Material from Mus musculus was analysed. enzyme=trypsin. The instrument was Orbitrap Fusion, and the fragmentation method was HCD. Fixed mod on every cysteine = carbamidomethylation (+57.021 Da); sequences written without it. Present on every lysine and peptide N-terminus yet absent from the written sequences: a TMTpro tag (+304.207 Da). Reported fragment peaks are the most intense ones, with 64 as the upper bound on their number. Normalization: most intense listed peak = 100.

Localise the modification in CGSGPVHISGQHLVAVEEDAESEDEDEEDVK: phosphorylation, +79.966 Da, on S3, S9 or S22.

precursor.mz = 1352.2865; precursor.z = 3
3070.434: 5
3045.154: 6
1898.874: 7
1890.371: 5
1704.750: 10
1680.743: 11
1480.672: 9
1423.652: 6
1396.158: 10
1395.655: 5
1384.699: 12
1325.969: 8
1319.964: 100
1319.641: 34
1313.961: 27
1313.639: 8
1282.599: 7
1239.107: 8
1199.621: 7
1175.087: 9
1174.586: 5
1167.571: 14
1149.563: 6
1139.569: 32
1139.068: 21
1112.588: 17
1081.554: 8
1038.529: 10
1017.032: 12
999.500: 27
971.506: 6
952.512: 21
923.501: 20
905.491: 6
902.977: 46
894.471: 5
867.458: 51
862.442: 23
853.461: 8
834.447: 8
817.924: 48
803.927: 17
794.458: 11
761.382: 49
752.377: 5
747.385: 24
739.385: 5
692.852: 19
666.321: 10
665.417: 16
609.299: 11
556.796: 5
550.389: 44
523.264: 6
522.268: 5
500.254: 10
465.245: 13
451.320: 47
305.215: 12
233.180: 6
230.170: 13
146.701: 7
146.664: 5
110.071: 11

A modification at S22 accounts for b12²⁺ at 761.382, b13²⁺ at 817.924 and b14²⁺ at 867.458, whereas one at S9 does not. The ions b12²⁺ at 761.382, b13²⁺ at 817.924 and b14²⁺ at 867.458 fit S22 and not S3. S22 carries the modification: CGSGPVHISGQHLVAVEEDAES[Phospho]EDEDEEDVK.

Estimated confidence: 99%
Peaks accounted for: y1 at 451.320, y2 at 550.389, y3 at 665.417, y4 at 794.458, y5 at 923.501, y6 at 1038.529, y7 at 1167.571, y8 at 1282.599, b1 at 465.245, b2 at 522.268, b3 at 609.299, b4 at 666.321, b6 at 862.442, b7 at 999.500, b7²⁺ at 500.254, b8 at 1112.588, b8²⁺ at 556.796, b9 at 1199.621, b11 at 1384.699, b11²⁺ at 692.852, b12²⁺ at 761.382, b13²⁺ at 817.924, b14²⁺ at 867.458, b15²⁺ at 902.977, b16²⁺ at 952.512, b17²⁺ at 1017.032, b18²⁺ at 1081.554, b19²⁺ at 1139.068, b20²⁺ at 1174.586, b21²⁺ at 1239.107, y5-H2O at 905.491, y7-H2O at 1149.563, y10-H3PO4 at 1480.672, y12-H3PO4 at 1680.743, b12-H2O²⁺ at 752.377, b15-NH3²⁺ at 894.471, b24-H3PO4²⁺ at 1395.655, a6 at 834.447, a7 at 971.506, imm. H at 110.071, intact tag at 305.215, b19²⁺ iso1 at 1139.569, b20²⁺ iso1 at 1175.087, b24-H3PO4²⁺ iso1 at 1396.158